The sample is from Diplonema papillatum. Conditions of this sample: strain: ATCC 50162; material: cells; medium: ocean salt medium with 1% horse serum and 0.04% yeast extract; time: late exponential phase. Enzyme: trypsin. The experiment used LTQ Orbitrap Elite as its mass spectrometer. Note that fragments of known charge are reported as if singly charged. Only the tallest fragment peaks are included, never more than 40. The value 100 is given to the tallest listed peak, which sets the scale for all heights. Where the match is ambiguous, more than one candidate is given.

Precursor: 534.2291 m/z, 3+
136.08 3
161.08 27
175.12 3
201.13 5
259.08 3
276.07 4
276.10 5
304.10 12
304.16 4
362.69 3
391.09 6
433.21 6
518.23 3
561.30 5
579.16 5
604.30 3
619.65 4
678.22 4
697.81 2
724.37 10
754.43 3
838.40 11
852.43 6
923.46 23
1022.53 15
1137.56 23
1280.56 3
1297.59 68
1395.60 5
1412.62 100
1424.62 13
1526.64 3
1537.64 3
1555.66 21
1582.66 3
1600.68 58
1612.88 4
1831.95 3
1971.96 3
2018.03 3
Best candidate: M[+57.0215]DC[+57.0215]DVAQYKEER (confidence 30%) or MD[+57.0215]C[+57.0215]DVAQYKEER (confidence 30%) or [+57.0215]-MDC[+57.0215]DVAQYKEER (confidence 25%)
Protein match: Elongation factor 1 alpha-like protein (C1K9U9) | Residues: 153-164 | Precursor neutral mass: 1599.665 Da
Annotated peaks for the first candidate: 175.12 = y1, 304.16 = y2, 433.21 = y3, 561.30 = y4, 724.37 = y5, 362.69 = y5^2+, 852.43 = y6, 923.46 = y7, 1022.53 = y8, 1137.56 = y9, 1297.59 = y10, 1412.62 = y11, 304.10 = b2, 579.16 = b4, 678.22 = b5, 1280.56 = y10-NH3, 1395.60 = y11-NH3, 697.81 = y11-H2O^2+, 161.08 = a1, 276.10 = a2, 1600.68 = precursor, 276.07 = DC[+57.0215] internal, 391.09 = DC[+57.0215]D internal, 136.08 = imm(Y)